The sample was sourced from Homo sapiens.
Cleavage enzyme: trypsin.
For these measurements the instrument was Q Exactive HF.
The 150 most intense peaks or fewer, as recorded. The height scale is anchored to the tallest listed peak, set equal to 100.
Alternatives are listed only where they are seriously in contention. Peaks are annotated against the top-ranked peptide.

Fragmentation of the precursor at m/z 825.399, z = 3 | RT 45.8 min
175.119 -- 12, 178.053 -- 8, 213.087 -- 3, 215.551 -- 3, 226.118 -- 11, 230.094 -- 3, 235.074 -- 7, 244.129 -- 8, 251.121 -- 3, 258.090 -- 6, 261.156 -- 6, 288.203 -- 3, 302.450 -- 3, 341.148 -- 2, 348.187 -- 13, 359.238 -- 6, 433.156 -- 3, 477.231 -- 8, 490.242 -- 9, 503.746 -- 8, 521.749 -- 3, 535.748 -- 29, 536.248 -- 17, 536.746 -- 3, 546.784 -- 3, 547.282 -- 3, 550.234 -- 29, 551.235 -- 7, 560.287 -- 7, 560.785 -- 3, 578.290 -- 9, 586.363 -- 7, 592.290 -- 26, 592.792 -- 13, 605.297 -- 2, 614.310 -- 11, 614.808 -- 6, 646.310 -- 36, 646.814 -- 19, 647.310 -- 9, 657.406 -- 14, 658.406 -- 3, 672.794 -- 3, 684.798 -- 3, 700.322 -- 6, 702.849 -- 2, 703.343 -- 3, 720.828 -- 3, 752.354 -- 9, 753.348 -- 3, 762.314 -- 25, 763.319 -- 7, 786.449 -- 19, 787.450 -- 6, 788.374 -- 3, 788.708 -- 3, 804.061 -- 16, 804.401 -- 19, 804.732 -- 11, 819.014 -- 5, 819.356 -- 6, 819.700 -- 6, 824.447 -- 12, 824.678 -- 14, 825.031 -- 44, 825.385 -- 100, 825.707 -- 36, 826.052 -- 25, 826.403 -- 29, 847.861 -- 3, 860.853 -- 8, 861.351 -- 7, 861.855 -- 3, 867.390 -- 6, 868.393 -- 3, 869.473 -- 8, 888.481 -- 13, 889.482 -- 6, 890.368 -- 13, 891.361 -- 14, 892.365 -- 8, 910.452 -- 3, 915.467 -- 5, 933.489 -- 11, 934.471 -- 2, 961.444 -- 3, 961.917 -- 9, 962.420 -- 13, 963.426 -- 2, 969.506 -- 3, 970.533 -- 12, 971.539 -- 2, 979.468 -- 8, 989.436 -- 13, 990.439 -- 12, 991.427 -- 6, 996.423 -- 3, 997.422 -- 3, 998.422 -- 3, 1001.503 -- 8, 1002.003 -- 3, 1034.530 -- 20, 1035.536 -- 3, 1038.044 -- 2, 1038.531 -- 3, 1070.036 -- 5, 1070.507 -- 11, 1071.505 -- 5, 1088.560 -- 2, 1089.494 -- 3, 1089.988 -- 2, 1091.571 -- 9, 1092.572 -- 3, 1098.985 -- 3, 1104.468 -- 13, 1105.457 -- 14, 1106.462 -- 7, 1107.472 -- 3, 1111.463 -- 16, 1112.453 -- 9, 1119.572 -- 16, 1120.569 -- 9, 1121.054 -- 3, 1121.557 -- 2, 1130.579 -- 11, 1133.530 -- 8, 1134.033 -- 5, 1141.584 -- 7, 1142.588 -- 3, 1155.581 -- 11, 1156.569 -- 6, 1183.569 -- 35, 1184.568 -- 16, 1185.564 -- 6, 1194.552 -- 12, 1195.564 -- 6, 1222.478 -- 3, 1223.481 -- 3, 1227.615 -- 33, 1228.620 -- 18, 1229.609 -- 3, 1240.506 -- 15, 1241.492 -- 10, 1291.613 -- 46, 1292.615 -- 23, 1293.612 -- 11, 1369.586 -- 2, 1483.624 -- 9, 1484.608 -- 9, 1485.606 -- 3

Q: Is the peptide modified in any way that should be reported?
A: Yes, the following: oxidation on M1, carbamidomethylation on C9, carbamidomethylation on C12 and oxidation on M14.

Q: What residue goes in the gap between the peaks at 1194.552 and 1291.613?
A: A residue mass of 97.053, that of proline (P), matches the observed gap of 97.061.

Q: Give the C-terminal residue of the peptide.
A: It is arginine (R).

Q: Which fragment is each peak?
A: 175.119 y1, 288.203 y2, 359.238 y3, 586.363 y5, 657.406 y6, 786.449 y7, 933.489 y8, 1034.530 y9, 1194.552 y10, 1291.613 y11, 646.310 y11(2+), 702.849 y12(2+), 1001.503 y17(2+), 1070.036 y18(2+), 235.074 b2, 700.322 b6, 910.452 b8, 535.748 b9(2+), 1183.569 b10, 592.290 b10(2+), 720.828 b12(2+), 915.467 y8-18, 970.533 y9-64, 1227.615 y11-64, 614.310 y11-64(2+), 969.506 y17-64(2+), 1119.572 b10-64, 1155.581 a10, 804.061 precursor-64(3+), 536.248 b9(2+) 13C, 536.746 b9(2+) 13C2, 592.792 b10(2+) 13C, 614.808 y11-64(2+) 13C, 646.814 y11(2+) 13C, 658.406 y6 13C, 787.450 y7 13C, 804.401 precursor-64(3+) 13C, 804.732 precursor-64(3+) 13C2, 971.539 y9-64 13C, 1002.003 y17(2+) 13C, 1035.536 y9 13C, 1120.569 b10-64 13C, 1184.568 b10 13C, 1185.564 b10 13C2, 1195.564 y10 13C, 1228.620 y11-64 13C, 1292.615 y11 13C, 1293.612 y11 13C2

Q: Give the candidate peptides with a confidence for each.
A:
1. M(+15.99)STHARPIC(+57.02)LPC(+57.02)TM(+15.99)EANLALR (0.99)

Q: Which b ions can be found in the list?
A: b2, b6, b8, b9, b10 and b12.

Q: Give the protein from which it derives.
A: Complement C2 (C2, P06681), residues 573 to 593.